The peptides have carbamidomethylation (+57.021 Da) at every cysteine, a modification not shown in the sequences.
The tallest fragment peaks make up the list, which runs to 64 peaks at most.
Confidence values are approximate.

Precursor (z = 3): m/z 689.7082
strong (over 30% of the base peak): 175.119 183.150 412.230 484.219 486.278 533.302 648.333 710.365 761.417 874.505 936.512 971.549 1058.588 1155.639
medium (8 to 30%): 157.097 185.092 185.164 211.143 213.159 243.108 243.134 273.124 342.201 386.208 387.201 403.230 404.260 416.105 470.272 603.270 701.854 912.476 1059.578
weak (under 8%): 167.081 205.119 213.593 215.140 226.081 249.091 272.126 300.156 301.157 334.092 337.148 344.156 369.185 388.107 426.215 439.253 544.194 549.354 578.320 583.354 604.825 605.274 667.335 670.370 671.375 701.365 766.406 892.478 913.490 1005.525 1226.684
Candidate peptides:
#1 NQKVLEEAPSPLLDEKTR (almost certain)
Modifications: none; Chemical formula: C89H151N25O31; Mass error: +1.0 ppm; Intensity explained: 63%; Bonds covered: 13 of 17; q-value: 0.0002
Annotation: 157.10 internal-PS-CO, 167.08 internal-PS-H2O, 175.12 y1, 183.15 internal-PL-CO, 185.09 internal-PS, 185.16 internal-VL-CO, 211.14 internal-PL, 213.16 internal-VL, 215.14 internal-LE-CO, 226.08 b2-NH3, 243.11 b2, 243.13 internal-LE, 342.20 internal-VLE, 404.26 y3, 439.25 internal-PLLD, 470.27 b4, 486.28 y8^2, 533.30 y4, 578.32 y10^2, 583.35 b5, 648.33 y5, 761.42 y6, 874.51 y7, 912.48 b8, 971.55 y8, 1058.59 y9, 1155.64 y10, 1226.68 y11

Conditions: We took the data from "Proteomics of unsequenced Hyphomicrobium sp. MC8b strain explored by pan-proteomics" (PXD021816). Source species: Hyphomicrobium sp. MC8b. Conditions of this sample: strain: MC8b; material: cells; medium: mineral minimal medium; time: exponential phase; genome: PRJEB40967. Digestion protease: trypsin. The instrument used was Q Exactive HF.